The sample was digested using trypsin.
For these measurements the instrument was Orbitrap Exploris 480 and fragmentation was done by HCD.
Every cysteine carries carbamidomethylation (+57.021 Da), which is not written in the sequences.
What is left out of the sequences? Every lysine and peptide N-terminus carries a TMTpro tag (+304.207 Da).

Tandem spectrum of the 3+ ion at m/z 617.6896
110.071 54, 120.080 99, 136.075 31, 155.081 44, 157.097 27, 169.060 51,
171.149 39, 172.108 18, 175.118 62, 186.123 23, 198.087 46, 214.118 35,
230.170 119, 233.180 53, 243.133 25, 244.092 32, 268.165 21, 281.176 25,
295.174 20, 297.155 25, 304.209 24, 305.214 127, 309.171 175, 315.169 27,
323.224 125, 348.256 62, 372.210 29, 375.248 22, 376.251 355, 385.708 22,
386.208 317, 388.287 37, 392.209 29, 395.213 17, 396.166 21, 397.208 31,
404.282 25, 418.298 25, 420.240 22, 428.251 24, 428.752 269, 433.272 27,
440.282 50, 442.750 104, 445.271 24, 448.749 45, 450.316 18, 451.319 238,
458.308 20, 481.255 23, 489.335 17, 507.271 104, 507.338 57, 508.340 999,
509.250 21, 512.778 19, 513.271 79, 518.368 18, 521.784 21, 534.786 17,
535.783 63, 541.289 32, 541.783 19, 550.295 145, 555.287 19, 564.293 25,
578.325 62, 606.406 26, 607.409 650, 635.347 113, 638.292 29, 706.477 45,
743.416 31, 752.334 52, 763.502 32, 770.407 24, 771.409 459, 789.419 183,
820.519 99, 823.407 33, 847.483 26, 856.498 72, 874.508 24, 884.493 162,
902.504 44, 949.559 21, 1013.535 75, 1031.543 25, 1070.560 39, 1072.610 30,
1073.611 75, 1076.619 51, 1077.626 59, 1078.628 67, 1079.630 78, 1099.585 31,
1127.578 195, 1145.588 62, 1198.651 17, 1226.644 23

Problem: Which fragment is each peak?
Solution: 451.319 y1; 508.340 y2; 607.409 y3; 304.209 y3 2+; 706.477 y4; 763.502 y5; 820.519 y6; 949.559 y7; 376.251 b1; 578.325 b2; 635.347 b3; 789.419 b5; 902.504 b6; 1031.543 b7; 1145.588 b9; 771.409 b5-H2O; 884.493 b6-H2O; 1013.535 b7-H2O; 1070.560 b8-H2O; 1127.578 b9-H2O; 1226.644 b10-H2O; 348.256 a1; 874.508 a6; 155.081 internal-GP; 157.097 internal-GV; 214.118 internal-GGV; 243.133 internal-LE; 244.092 internal-EGG; 268.165 internal-PGL; 397.208 internal-PGLE; 305.214 tag ion

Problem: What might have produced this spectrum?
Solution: AW[Oxidation]GPGLEGGVVGK
Confidence in the match: 90%

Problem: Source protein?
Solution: Filamin-A (FLNA, P21333), residues 581 to 593.

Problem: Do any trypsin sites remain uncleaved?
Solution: None.

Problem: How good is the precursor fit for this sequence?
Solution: The computed m/z is 617.6922; the error is therefore -4.2 ppm.